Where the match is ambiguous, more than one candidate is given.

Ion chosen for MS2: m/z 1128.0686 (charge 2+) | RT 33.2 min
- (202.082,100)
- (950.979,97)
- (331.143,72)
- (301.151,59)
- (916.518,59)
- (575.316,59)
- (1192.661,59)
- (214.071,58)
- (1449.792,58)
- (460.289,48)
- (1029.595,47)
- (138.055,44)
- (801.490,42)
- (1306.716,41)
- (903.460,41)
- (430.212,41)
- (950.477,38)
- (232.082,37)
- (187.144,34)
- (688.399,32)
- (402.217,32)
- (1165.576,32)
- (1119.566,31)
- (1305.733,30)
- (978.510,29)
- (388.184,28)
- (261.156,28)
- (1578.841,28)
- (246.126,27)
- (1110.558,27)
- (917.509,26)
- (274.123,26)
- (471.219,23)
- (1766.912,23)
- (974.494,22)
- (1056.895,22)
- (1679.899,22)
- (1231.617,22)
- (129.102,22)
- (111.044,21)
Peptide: SNVSTSTEGSLYIDLIDAKNK
Estimated probability: 0.90
Intensity explained: 50%
Bonds covered: 16 of 20
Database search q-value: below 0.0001
Species: Cellulophaga lytica
Measured neutral mass: 2254.123 Da
Residues whose order the peaks leave open: S1-N2, G9-S10, A18-K19, N20-K21
Annotated peaks: 261.156 = y(2), 460.289 = y(4), 575.316 = y(5), 688.399 = y(6), 801.490 = y(7), 916.518 = y(8), 1029.595 = y(9), 1192.661 = y(10), 1305.733 = y(11), 1449.792 = y(13), 1578.841 = y(14), 1679.899 = y(15), 1766.912 = y(16), 202.082 = b(2), 301.151 = b(3), 388.184 = b(4), 129.102 = y(1)-H2O, 471.219 = b(5)-H2O, 1119.566 = prec-NH3++

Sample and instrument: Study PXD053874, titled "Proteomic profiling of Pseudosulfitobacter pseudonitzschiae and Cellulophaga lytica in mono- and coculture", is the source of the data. Species in the dataset: Cellulophaga lytica and Pseudosulfitobacter pseudonitzschiae. The protease here was trypsin. These are HCD spectra acquired on Orbitrap Exploris 480.